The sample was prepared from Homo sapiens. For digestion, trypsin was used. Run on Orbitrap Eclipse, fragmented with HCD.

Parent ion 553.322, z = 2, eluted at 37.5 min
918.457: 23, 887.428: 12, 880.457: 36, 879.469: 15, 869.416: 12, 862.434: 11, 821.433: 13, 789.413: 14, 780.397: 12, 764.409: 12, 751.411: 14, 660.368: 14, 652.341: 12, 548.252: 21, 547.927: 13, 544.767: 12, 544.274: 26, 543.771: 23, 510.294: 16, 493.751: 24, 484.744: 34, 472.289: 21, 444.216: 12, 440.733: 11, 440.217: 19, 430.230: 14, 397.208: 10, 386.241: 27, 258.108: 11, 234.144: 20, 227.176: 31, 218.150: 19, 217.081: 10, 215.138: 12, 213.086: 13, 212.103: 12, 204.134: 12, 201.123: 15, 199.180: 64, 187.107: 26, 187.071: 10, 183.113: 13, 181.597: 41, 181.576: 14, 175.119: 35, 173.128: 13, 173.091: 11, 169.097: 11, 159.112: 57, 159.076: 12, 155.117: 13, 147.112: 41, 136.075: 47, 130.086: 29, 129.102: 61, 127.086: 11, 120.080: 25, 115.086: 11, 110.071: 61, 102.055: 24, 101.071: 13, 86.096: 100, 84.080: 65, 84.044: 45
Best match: LLVVNHPDAK
Reliability: secure, 98%
Mods: none | Molecular formula: C50H84N14O14 | Theoretical neutral mass: 1104.6291 Da | Matched intensity: 36% | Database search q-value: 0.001 | Organism: Homo sapiens | Measured neutral mass: 1104.629 Da
Explained peaks:
y1 147.112
y2 218.150
y4 430.230
y7 780.397
y8 879.469
b2 227.176
y1-18 129.102
y1-17 130.086
y2-17 201.123
y8-17 862.434
a2 199.180
K-17 immonium 84.080
L/I immonium 86.096
H immonium 110.071